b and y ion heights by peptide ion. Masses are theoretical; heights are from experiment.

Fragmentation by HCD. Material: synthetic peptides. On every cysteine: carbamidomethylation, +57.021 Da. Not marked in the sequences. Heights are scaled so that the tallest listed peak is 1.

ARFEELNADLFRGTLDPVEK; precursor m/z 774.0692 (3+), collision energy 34
924.966 : 1.000 b16^2+; 472.277 : 0.268 y4; 276.155 : 0.141 y2; 1046.490 : 0.097 b9; 1023.026 : 0.088 b18^2+; 147.113 : 0.081 y1;
1087.547 : 0.071 b19^2+; 973.492 : 0.059 b17^2+; 973.497 : 0.059 y17^2+; 633.299 : 0.036 b5; 867.452 : 0.030 b15^2+; 637.859 : 0.027 y11^2+;
746.383 : 0.021 b6; 860.426 : 0.019 b7; 504.257 : 0.019 b4; 731.875 : 0.018 b12^2+; 375.224 : 0.016 y3; 810.910 : 0.016 b14^2+;
1047.031 : 0.013 y18^2+; 466.235 : 0.012 b8^2+; 1159.574 : 0.012 b10; 1306.643 : 0.011 b11; 228.146 : 0.010 b2; 858.457 : 0.010 y8;
844.454 : 0.009 y15^2+; 523.749 : 0.008 b9^2+; 587.304 : 0.007 y5; 580.291 : 0.006 b10^2+

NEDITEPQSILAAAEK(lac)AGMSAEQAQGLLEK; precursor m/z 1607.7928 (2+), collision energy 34
359.120 : 1.000 b3; 244.093 : 0.694 b2; 1361.673 : 0.678 y13; 559.345 : 0.661 y5; 758.441 : 0.552 y7; 1432.710 : 0.384 y14;
1173.611 : 0.362 y11; 472.204 : 0.360 b4; 886.499 : 0.357 y8; 1086.579 : 0.313 y10; 687.404 : 0.296 y6; 1015.542 : 0.293 y9;
389.239 : 0.286 y3; 276.155 : 0.203 y2; 702.294 : 0.199 b6; 1632.826 : 0.187 y15; 1304.651 : 0.184 y12; 1974.980 : 0.182 y19;
147.113 : 0.166 y1; 1903.943 : 0.152 y18; 1832.906 : 0.148 y17

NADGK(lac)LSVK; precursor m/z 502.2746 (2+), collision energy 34
818.462 : 1.000 y7; 703.435 : 0.646 y6; 333.213 : 0.439 y3; 446.297 : 0.360 y4; 186.087 : 0.344 b2; 147.113 : 0.308 y1;
889.499 : 0.155 y8; 246.181 : 0.114 y2; 409.735 : 0.054 y7^2+; 301.114 : 0.046 b3; 352.221 : 0.021 y6^2+; 358.136 : 0.011 b4;
758.368 : 0.009 b7; 558.252 : 0.008 b5; 323.710 : 0.007 y5^2+; 445.253 : 0.005 y8^2+

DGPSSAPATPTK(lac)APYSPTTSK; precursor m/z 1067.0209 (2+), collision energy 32
1349.695 : 1.000 y12; 1618.832 : 0.889 y15; 880.441 : 0.841 y8; 809.920 : 0.427 y15^2+; 515.210 : 0.406 b6; 533.293 : 0.377 y5;
951.478 : 0.320 y9; 1450.742 : 0.304 y13; 620.325 : 0.205 y6; 845.438 : 0.156 y16^2+; 784.347 : 0.151 b9; 725.875 : 0.112 y13^2+;
357.140 : 0.068 b4; 1151.594 : 0.055 y10; 683.299 : 0.052 b8; 627.304 : 0.049 b13^2+; 1009.507 : 0.044 y20^2+; 1689.869 : 0.035 y16;
1521.780 : 0.032 y14; 147.113 : 0.032 y1; 436.240 : 0.032 y4; 1798.849 : 0.028 b18; 1253.601 : 0.027 b13; 335.193 : 0.024 y3;
173.056 : 0.011 b2; 234.145 : 0.011 y2; 1600.749 : 0.008 b16

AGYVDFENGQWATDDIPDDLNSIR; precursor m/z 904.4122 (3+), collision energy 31
929.469 : 1.000 y8; 465.238 : 0.344 y8^2+; 717.389 : 0.209 y6; 832.416 : 0.142 y7; 175.119 : 0.124 y1; 506.225 : 0.094 b5;
391.198 : 0.083 b4; 292.129 : 0.076 b3; 602.362 : 0.075 y5; 489.278 : 0.064 y4; 1157.580 : 0.055 y10; 1042.553 : 0.054 y9;
1272.607 : 0.053 y11; 1373.654 : 0.042 y12; 653.293 : 0.040 b6; 129.066 : 0.031 b2; 1267.538 : 0.028 b11; 288.203 : 0.025 y2;
579.293 : 0.023 y10^2+; 1081.458 : 0.022 b10; 521.780 : 0.018 y9^2+; 1338.575 : 0.013 b12; 782.336 : 0.012 b7; 953.400 : 0.011 b9;
896.378 : 0.005 b8

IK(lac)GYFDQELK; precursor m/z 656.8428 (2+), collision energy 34
999.478 : 1.000 y8; 1199.594 : 0.253 y9; 779.393 : 0.200 y6; 314.207 : 0.181 b2; 371.229 : 0.139 b3; 517.298 : 0.130 y4;
942.457 : 0.123 y7; 260.197 : 0.122 y2; 147.113 : 0.111 y1; 632.325 : 0.109 y5; 600.301 : 0.086 y9^2+; 389.239 : 0.054 y3;
534.292 : 0.020 b4

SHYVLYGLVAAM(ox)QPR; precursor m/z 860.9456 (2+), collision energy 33
388.162 : 1.000 b3; 225.098 : 0.803 b2; 175.119 : 0.543 y1; 487.230 : 0.332 b4; 1121.577 : 0.222 y10; 958.514 : 0.165 y9;
1234.661 : 0.154 y11; 272.172 : 0.139 y2; 600.314 : 0.138 b5

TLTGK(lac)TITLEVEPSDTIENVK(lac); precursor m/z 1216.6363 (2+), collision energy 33
1074.531 : 1.000 y9; 1645.817 : 0.925 y14; 1431.685 : 0.853 y12; 1203.574 : 0.650 y10; 1302.642 : 0.604 y11; 1544.769 : 0.593 y13;
215.139 : 0.406 b2; 573.324 : 0.362 b5; 674.372 : 0.351 y5; 1758.901 : 0.316 y15; 316.187 : 0.315 b3; 561.288 : 0.290 y4;
1859.948 : 0.250 y16; 775.420 : 0.209 y6; 977.479 : 0.094 y8

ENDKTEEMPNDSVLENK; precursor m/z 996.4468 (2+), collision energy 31
1015.505 : 1.000 y9; 261.156 : 0.667 y2; 503.282 : 0.592 y4; 1146.546 : 0.324 y10; 689.383 : 0.321 y6; 147.113 : 0.315 y1;
390.198 : 0.272 y3; 977.388 : 0.263 b8; 1275.589 : 0.197 y11; 588.262 : 0.127 b5; 1505.679 : 0.116 y13; 359.120 : 0.115 b3;
602.351 : 0.105 y5; 804.410 : 0.082 y7; 1404.631 : 0.070 y12; 1602.695 : 0.067 b14; 846.348 : 0.061 b7; 487.215 : 0.057 b4;
695.775 : 0.045 b12^2+; 1489.611 : 0.044 b13; 918.453 : 0.037 y8; 1845.781 : 0.037 b16; 1188.484 : 0.025 b10; 244.093 : 0.019 b2;
745.309 : 0.016 b13^2+; 1633.774 : 0.014 y14

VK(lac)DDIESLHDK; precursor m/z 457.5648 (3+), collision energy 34
399.199 : 1.000 y3; 147.113 : 0.959 y1; 599.315 : 0.900 y5; 530.246 : 0.894 b4; 300.192 : 0.891 b2; 728.357 : 0.710 y6;
262.140 : 0.478 y2; 512.283 : 0.288 y4; 415.219 : 0.250 b3; 956.468 : 0.178 y8; 1071.495 : 0.141 y9; 200.103 : 0.135 y3^2+;
841.441 : 0.131 y7; 421.224 : 0.119 y7^2+; 643.330 : 0.115 b5; 300.161 : 0.106 y5^2+; 256.645 : 0.039 y4^2+

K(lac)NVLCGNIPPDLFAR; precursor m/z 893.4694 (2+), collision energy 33
815.441 : 1.000 y7; 315.166 : 0.518 b2; 414.235 : 0.500 b3; 506.309 : 0.345 y4; 175.119 : 0.292 y1; 1099.589 : 0.171 y10;
1259.620 : 0.109 y11; 718.388 : 0.080 y6; 928.525 : 0.067 y8; 393.224 : 0.052 y3; 246.156 : 0.050 y2; 621.336 : 0.041 y5;
527.319 : 0.037 b4

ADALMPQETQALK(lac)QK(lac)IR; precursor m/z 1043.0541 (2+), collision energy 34
1583.875 : 1.000 y12; 258.108 : 0.503 b3; 1229.721 : 0.238 y9; 1000.615 : 0.229 y7; 371.193 : 0.203 b4; 1358.764 : 0.202 y10;
1128.674 : 0.156 y8; 792.441 : 0.145 y12^2+; 816.494 : 0.145 y5; 175.119 : 0.139 y1; 929.578 : 0.137 y6; 616.378 : 0.122 y4;
1486.822 : 0.073 y11; 488.319 : 0.064 y3; 1714.916 : 0.063 y13; 187.071 : 0.060 b2; 288.203 : 0.052 y2; 502.233 : 0.035 b5;
857.961 : 0.020 y13^2+; 599.286 : 0.010 b6

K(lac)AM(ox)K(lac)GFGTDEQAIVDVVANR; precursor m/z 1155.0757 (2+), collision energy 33
175.119 : 1.000 y1; 772.431 : 0.904 y7; 558.336 : 0.882 y5; 419.196 : 0.713 b3; 673.363 : 0.708 y6; 459.267 : 0.620 y4;
360.199 : 0.572 y3; 1486.750 : 0.548 y14; 272.160 : 0.515 b2; 1690.839 : 0.410 y16; 956.552 : 0.374 y9; 885.515 : 0.314 y8;
1213.654 : 0.255 y11; 289.162 : 0.232 y2; 1084.611 : 0.219 y10; 1328.680 : 0.208 y12; 1429.728 : 0.201 y13; 823.402 : 0.134 b6;
1633.818 : 0.131 y15; 676.333 : 0.105 b5